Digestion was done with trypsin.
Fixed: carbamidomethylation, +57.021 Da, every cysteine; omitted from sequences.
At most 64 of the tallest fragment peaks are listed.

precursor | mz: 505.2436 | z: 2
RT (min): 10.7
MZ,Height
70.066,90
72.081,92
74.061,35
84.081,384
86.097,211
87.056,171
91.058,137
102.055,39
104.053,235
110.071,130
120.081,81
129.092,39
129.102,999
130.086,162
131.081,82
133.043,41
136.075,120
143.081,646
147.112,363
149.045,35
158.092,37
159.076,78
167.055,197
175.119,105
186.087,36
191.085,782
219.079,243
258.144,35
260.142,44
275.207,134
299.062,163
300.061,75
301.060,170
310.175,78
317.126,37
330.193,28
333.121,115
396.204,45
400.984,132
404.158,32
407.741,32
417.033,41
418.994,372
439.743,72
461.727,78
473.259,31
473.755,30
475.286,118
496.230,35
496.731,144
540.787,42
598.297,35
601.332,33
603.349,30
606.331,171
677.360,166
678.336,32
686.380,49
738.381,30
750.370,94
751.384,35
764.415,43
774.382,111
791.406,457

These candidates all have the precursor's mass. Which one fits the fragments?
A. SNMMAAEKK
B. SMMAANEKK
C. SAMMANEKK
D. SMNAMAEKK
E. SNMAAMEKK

D: SMNAMAEKK.

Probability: 99%
Fragment assignments: 84.08 K-NH3 immonium, 87.06 N immonium, 102.06 E immonium, 104.05 M immonium, 129.10 y1-H2O+, 130.09 y1-NH3+, 147.11 y1+, 191.09 a2+, 219.08 b2+, 275.21 y2+, 317.13 int. MNA, 333.12 b3+, 396.20 y7++, 404.16 b4+, 461.73 y8++, 475.29 y4+, 496.73 p-NH3++, 606.33 y5+, 677.36 y6+, 774.38 y7-NH3+, 791.41 y7+